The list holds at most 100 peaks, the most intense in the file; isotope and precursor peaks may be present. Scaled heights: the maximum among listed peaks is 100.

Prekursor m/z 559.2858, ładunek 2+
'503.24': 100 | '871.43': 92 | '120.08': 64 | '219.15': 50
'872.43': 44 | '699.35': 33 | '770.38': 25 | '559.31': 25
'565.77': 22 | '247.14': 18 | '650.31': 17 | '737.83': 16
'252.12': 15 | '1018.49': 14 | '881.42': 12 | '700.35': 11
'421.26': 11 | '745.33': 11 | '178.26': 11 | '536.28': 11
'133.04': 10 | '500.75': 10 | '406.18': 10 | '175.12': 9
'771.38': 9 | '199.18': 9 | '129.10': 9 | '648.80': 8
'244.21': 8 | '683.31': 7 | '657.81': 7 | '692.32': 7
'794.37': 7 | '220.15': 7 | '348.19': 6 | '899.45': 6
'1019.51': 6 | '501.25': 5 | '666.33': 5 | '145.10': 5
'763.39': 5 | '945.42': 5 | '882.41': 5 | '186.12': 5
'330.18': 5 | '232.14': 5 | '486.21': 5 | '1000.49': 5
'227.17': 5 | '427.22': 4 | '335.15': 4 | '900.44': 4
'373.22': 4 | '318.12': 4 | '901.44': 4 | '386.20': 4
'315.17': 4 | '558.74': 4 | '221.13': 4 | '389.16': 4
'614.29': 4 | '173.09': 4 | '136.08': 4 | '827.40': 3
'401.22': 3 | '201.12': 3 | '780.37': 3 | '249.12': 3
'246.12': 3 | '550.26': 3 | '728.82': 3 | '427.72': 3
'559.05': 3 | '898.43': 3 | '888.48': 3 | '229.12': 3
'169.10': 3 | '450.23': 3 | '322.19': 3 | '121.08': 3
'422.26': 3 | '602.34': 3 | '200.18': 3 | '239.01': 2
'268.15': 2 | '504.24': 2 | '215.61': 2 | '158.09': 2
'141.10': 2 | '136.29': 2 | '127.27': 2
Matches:
  VFTAYDVFR 0.99
Chemical formula: C54H76N12O14
Monoisotopic mass: 1116.5604 Da
Protein match: Alpha-tocopherol transfer protein (Ttpa, Q8BWP5)
Protein positions: 126-134
Peak assignments: 175.12 y1; 322.19 y2; 421.26 y3; 536.28 y4; 699.35 y5; 770.38 y6; 871.43 y7; 1018.49 y8; 247.14 b2; 348.19 b3; 158.09 y1-NH3; 427.22 y7-H2O 2+; 1000.49 y8-H2O; 500.75 y8-H2O 2+; 330.18 b3-H2O; 401.22 b4-H2O; 219.15 a2; 145.10 TA-CO internal; 173.09 TA internal; 221.13 FT-CO internal; 249.12 FT internal; 120.08 imm(F); 136.08 imm(Y); 121.08 imm(F) M+1; 220.15 a2 M+1; 422.26 y3 M+1; 427.72 y7-H2O 2+ M+1; 501.25 y8-H2O 2+ M+1; 700.35 y5 M+1; 771.38 y6 M+1; 872.43 y7 M+1; 1019.51 y8 M+1

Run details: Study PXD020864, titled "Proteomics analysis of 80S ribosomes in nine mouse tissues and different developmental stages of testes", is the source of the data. Source organism: Mus musculus. The digest was prepared with trypsin. Fragmentation: HCD; instrument: Orbitrap Fusion Lumos.